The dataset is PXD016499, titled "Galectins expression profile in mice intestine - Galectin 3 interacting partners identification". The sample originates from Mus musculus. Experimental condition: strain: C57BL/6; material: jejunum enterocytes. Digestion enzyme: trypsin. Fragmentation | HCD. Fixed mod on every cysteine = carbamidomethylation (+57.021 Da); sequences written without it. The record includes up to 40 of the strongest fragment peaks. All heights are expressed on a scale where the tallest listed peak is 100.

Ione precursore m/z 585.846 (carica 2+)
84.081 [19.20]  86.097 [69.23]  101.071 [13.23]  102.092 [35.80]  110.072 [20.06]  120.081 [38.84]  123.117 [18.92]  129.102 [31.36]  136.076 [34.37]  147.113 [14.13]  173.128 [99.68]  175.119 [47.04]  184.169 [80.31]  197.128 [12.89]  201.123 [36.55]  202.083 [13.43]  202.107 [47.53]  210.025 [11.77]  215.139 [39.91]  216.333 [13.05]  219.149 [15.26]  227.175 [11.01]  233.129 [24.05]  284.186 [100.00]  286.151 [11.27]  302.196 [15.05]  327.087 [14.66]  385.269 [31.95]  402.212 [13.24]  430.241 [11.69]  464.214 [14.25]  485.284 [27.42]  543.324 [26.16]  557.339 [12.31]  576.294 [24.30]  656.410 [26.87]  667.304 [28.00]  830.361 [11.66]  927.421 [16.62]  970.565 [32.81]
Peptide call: TVSNLILTGPR (99%)
Explained intensity: 30%
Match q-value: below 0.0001
Marked peaks: 173.128 [a2]; 86.097 [imm(L/I)]; 175.119 [y1]; 201.123 [b2]; 970.565 [y9]; 656.410 [y6]; 543.324 [y5]; 430.241 [y4]